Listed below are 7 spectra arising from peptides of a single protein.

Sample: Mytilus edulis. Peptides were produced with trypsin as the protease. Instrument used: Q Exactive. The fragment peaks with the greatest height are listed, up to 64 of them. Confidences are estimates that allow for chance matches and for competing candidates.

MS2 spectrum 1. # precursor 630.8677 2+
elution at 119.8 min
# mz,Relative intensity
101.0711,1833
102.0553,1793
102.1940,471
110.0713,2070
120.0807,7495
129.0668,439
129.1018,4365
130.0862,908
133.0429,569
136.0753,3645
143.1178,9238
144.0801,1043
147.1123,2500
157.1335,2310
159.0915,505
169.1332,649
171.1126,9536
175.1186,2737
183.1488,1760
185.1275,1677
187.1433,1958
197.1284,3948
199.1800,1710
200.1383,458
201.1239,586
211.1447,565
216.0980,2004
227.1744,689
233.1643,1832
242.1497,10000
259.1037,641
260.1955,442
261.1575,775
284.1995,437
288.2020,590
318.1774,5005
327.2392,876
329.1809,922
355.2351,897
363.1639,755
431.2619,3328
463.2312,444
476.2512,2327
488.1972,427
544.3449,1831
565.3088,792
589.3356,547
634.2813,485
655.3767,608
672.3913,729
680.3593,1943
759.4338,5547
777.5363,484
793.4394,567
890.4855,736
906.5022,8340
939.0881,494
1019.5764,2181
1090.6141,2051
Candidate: GLALFSQLIGNK
Conf.: secure
Alternatives: -
Ions assigned:
242.1497 → b3
171.1126 → b2
143.1178 → a2
906.5022 → y8
120.0807 → immonium F
759.4338 → y7
318.1774 → y3
129.1018 → y1-H2O
431.2619 → y4
147.1123 → y1
476.2512 → int LFSQ
157.1335 → int LA-CO
1019.5764 → y9
1090.6141 → y10
216.0980 → int SQ
101.0711 → immonium Q
544.3449 → y5
199.1800 → int LI-CO
185.1275 → int LA
329.1809 → int SQL
130.0862 → y1-NH3
355.2351 → b4
327.2392 → a4
261.1575 → y2
363.1639 → int FSQ
227.1744 → int LI
655.3767 → y6-NH3
589.3356 → b6

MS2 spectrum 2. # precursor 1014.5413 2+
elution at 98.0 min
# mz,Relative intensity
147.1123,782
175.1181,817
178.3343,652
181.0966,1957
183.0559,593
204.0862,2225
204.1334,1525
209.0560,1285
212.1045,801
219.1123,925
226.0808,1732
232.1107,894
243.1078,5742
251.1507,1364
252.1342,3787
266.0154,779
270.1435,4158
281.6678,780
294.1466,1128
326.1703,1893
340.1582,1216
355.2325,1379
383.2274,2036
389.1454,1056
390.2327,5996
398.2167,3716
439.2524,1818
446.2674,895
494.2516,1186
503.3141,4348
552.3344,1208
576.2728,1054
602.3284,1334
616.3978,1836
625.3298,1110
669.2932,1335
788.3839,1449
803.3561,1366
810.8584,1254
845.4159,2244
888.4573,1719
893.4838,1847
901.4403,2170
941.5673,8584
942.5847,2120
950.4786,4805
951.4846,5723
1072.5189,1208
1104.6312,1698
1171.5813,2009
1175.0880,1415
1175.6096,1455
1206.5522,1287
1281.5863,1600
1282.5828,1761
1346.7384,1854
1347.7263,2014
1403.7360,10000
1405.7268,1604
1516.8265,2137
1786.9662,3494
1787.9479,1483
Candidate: NQPTALGGGQYPEVIISVGK
Conf.: secure
Alternatives: -
Ions assigned:
1403.7360 → y14
941.5673 → y9
390.2327 → y4
243.1078 → b2
503.3141 → y5
270.1435 → int PTA
252.1342 → int PTA-H2O
1516.8265 → y15
383.2274 → int PTAL
326.1703 → int PEV
1346.7384 → y13
893.4838 → y18^2
616.3978 → y6
439.2524 → int PEVI
226.0808 → b2-NH3
1104.6312 → y10
204.1334 → y2
340.1582 → b3
552.3344 → int PEVII
625.3298 → b6
147.1123 → y1

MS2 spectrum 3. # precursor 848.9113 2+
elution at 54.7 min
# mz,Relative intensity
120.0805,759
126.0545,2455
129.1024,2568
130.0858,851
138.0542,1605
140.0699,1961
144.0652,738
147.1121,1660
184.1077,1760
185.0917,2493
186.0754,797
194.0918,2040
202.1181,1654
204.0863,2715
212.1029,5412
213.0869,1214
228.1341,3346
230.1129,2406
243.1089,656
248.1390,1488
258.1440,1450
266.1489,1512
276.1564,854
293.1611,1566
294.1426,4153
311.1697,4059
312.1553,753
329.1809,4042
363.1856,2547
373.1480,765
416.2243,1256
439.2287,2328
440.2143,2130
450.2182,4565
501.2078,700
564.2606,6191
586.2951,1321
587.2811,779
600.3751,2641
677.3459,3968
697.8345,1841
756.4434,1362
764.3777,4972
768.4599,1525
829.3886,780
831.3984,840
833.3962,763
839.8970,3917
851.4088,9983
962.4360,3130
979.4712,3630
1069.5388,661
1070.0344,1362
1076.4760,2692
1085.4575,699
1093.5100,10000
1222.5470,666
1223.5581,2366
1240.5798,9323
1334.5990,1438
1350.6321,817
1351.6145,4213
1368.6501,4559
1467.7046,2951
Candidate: QTVQFNQSSLNSSEK
Conf.: secure
Alternatives: -
Ions assigned:
1093.5100 → y10
851.4088 → y8
1240.5798 → y11
564.2606 → y5
212.1029 → b2-H2O
764.3777 → y7
450.2182 → y4
1351.6145 → y12-NH3
311.1697 → b3-H2O
329.1809 → b3
677.3459 → y6
839.8970 → prec-H2O^2
979.4712 → y9
228.1341 → int VQ
962.4360 → y9-NH3
1467.7046 → y13
1076.4760 → y10-NH3
129.1024 → y1-H2O
363.1856 → y3
230.1129 → b2
1223.5581 → y11-NH3
439.2287 → b4-H2O
440.2143 → b4-NH3
147.1121 → y1
202.1181 → a2
258.1440 → y2-H2O
586.2951 → b5-H2O
213.0869 → b2-NH3
276.1564 → y2
130.0858 → y1-NH3
1350.6321 → y12-H2O
829.3886 → b7-NH3
587.2811 → b5-NH3
833.3962 → y8-H2O
120.0805 → immonium F
312.1553 → b3-NH3
243.1089 → int NQ

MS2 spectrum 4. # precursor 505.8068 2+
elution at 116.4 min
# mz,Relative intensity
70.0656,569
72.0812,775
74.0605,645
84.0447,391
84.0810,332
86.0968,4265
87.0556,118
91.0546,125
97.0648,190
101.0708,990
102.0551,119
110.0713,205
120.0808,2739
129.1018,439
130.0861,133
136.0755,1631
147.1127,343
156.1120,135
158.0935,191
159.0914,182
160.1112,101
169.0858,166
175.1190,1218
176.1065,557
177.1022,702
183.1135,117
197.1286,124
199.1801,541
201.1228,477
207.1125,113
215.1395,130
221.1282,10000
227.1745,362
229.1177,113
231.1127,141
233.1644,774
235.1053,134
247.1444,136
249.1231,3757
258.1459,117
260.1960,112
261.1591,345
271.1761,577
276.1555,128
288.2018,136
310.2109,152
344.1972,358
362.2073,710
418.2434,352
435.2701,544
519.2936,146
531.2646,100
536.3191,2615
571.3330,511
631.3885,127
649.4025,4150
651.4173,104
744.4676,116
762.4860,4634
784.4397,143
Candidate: TFLLTFIR
Conf.: secure
Alternatives: -
Ions assigned:
221.1282 → a2
762.4860 → y6
86.0968 → immonium L/I
649.4025 → y5
249.1231 → b2
120.0808 → immonium F
536.3191 → y4
175.1190 → y1
233.1644 → int FL-CO
362.2073 → b3
74.0605 → a1
271.1761 → y2-NH3
435.2701 → y3
199.1801 → int LL-CO
227.1745 → int LL
344.1972 → b3-H2O
418.2434 → y3-NH3
261.1591 → int FL
158.0935 → y1-NH3
519.2936 → y4-NH3
231.1127 → b2-H2O
288.2018 → y2
215.1395 → int LT
631.3885 → y5-H2O
197.1286 → int LT-H2O

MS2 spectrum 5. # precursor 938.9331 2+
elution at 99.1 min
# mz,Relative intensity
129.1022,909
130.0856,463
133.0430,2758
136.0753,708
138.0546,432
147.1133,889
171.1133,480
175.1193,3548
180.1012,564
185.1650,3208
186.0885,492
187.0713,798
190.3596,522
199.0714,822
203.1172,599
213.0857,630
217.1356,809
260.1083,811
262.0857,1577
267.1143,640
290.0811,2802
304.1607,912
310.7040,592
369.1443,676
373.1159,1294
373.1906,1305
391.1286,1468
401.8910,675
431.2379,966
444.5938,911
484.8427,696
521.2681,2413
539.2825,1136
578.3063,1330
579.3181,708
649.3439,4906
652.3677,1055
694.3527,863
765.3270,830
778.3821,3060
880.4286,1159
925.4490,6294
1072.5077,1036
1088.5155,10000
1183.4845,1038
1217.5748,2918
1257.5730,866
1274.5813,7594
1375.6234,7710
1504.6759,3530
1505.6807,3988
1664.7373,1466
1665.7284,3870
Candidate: IVC(+57.02)ETGEYFEAFQQR
Conf.: secure
Alternatives: -
Ions assigned:
1088.5155 → y8
1375.6234 → y11
1274.5813 → y10
925.4490 → y7
649.3439 → y5
1505.6807 → y12 iso1
175.1193 → y1
1504.6759 → y12
185.1650 → a2
778.3821 → y6
1217.5748 → y9
290.0811 → int C(+57.02)E
133.0430 → immonium C(cam)
262.0857 → int C(+57.02)E-CO
391.1286 → int C(+57.02)ET
578.3063 → y4
373.1906 → b3
373.1159 → int C(+57.02)ET-H2O
431.2379 → y3
260.1083 → int VC(+57.02)
187.0713 → int GE
136.0753 → immonium Y

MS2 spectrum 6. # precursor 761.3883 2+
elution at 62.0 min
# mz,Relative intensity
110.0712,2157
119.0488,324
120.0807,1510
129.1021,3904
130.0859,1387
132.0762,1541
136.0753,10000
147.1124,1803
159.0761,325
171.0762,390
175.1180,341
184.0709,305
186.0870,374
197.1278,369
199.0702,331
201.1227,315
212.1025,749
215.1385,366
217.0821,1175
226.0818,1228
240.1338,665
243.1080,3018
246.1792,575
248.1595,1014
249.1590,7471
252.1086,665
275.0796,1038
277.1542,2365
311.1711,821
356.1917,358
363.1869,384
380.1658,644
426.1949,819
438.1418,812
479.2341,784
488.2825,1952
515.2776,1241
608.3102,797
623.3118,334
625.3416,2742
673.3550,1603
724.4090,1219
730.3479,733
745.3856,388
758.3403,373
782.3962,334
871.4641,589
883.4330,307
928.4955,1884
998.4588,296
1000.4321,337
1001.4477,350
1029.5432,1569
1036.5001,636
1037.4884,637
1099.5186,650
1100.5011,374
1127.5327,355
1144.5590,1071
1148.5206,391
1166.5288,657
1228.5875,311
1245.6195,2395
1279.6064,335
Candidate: YLTDTGFVHNQVK
Conf.: secure
Alternatives: -
Ions assigned:
136.0753 → immonium Y
249.1590 → a2
129.1021 → y1-H2O
243.1080 → int NQ
625.3416 → y5
1245.6195 → y11
277.1542 → b2
110.0712 → immonium H
488.2825 → y4
928.4955 → y8
147.1124 → y1
1029.5432 → y9
120.0807 → immonium F
130.0859 → y1-NH3
515.2776 → y9^2
724.4090 → y6
217.0821 → int TD
1144.5590 → y10
608.3102 → y5-NH3
479.2341 → int VHNQ
252.1086 → int HN
380.1658 → int HNQ
871.4641 → y7
246.1792 → y2
1148.5206 → b10
197.1278 → int LT-H2O
215.1385 → int LT
1127.5327 → y10-NH3
623.3118 → y11^2
199.0702 → int TD-H2O
159.0761 → int TG
1228.5875 → y11-NH3

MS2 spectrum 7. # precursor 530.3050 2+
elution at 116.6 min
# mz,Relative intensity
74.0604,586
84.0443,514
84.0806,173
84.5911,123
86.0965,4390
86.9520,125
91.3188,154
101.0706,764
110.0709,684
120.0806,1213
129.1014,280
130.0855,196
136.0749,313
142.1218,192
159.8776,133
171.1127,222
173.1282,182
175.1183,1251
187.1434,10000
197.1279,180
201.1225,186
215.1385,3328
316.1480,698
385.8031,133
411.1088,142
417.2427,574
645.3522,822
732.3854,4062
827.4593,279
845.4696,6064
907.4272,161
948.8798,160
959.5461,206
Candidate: TLLSDLIER
Conf.: secure
Alternatives: -
Ions assigned:
187.1434 → a2
845.4696 → y7
86.0965 → immonium L/I
732.3854 → y6
215.1385 → b2
175.1183 → y1
645.3522 → y5
316.1480 → int LSD
74.0604 → a1
417.2427 → y3
84.0443 → immonium E-H2O
827.4593 → y7-H2O
201.1225 → int LS
173.1282 → int LS-CO
197.1279 → b2-H2O

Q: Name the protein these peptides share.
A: PLXNA (MEDL_1020, A0A8S3PQ76).